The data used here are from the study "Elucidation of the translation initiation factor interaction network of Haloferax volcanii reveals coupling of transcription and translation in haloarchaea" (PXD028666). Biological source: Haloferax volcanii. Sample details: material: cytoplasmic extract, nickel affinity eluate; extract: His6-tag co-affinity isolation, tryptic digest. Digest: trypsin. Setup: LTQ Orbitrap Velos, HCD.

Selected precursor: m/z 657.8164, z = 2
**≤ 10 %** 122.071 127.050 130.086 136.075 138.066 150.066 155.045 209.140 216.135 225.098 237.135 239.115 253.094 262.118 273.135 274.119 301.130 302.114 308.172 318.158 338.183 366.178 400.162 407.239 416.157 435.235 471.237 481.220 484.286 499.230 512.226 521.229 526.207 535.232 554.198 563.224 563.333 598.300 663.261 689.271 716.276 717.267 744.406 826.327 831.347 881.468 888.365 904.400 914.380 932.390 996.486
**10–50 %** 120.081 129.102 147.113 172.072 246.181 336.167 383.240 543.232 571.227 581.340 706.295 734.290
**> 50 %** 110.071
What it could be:
- GNFDHYPTHVK: confident, 99%
Chemical formula: C60H83N17O17; Calculated mass: 1313.6153 Da; Mass error: +2.3 ppm; Matched intensity: 86%; Cleavages seen: 9 of 10; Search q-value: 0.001; Observed mass: 1313.618 Da
Peak assignments: 110.071 = imm H; 120.081 = imm F; 129.102 = y1-H2O; 130.086 = y1-NH3; 136.075 = imm Y; 147.113 = y1; 155.045 = b2-NH3; 172.072 = b2; 209.140 = int HV-CO; 225.098 = int DH-CO; 237.135 = int HV; 239.115 = int TH; 246.181 = y2; 253.094 = int DH; 262.118 = int NF; 301.130 = b3-H2O; 302.114 = b3-NH3; 318.158 = int PTH-H2O; 336.167 = int PTH; 338.183 = int THV; 383.240 = y3; 400.162 = int FDH; 416.157 = b4-H2O; 435.235 = int PTHV; 484.286 = y4; 499.230 = int HYPT; 535.232 = b9 2+; 543.232 = a5; 554.198 = b5-NH3; 563.224 = int FDHY; 563.333 = y5-H2O; 571.227 = b5; 581.340 = y5; 706.295 = a6; 716.276 = b6-H2O; 717.267 = b6-NH3; 734.290 = b6; 744.406 = y6; 831.347 = b7; 881.468 = y7; 904.400 = a8; 914.380 = b8-H2O; 932.390 = b8; 996.486 = y8